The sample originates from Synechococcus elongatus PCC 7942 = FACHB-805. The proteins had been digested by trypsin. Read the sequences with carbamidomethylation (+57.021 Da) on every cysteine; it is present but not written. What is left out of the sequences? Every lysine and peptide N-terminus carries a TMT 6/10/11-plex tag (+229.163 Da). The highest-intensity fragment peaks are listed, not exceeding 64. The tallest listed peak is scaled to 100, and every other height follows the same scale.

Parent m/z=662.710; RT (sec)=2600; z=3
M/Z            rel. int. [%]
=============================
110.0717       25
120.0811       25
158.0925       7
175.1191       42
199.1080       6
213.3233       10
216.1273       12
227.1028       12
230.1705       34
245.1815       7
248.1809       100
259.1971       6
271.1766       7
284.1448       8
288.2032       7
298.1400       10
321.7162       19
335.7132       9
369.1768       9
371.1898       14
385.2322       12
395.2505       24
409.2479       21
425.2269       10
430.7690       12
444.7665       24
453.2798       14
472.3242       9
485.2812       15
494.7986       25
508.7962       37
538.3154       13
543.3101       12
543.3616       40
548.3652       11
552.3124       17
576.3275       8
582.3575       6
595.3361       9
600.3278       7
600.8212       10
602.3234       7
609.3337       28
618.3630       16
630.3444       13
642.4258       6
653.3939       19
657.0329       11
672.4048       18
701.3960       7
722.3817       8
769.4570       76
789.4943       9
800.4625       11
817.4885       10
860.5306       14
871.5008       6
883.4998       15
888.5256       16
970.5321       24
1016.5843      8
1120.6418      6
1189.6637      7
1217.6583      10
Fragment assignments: y1 +R = 175.1191; y2 +I = 288.2032; y4 +AI = 472.3242; y5 +A = 543.3616; y6 +E = 672.4048; y7 +P = 769.4570; y7++ = 385.2322; y8 +N = 883.4998; y9 +S = 970.5321; b4++ = 335.7132; b5 +F = 817.4885; b5++ = 409.2479; b6 +A = 888.5256; b6++ = 444.7665; b7 +Q = 1016.5843; b7++ = 508.7962; b8++ +S = 552.3124; b9 +N = 1217.6583; b9++ = 609.3337; b11++ +PE = 722.3817; y1-NH3 = 158.0925; y2-NH3 = 271.1766; b3-NH3 = 582.3575; b4-NH3 = 653.3939; b5-NH3 = 800.4625; b6-NH3 = 871.5008; b8-H2O++ = 543.3101; b9-H2O++ = 600.3278; b9-NH3++ = 600.8212; a5 = 789.4943; a6 = 860.5306; a9 = 1189.6637; parent-NH3+++ = 657.0329; internal-PE-CO = 199.1080; internal-PE = 227.1028; internal-PEA = 298.1400; internal-PEAA = 369.1768; immonium F = 120.0811; cleaved tag = 230.1705
Candidate: RVNAFAQSNPEAAIIR
Match probability: 99%
Molecular formula: C84[13C]4H145N26[15N]O25
Calculated monoisotopic mass: 1985.1009 Da
Intensity explained: 62%
Protein's organism: Synechococcus elongatus
Order taken from the database: R1-A4, A13-I14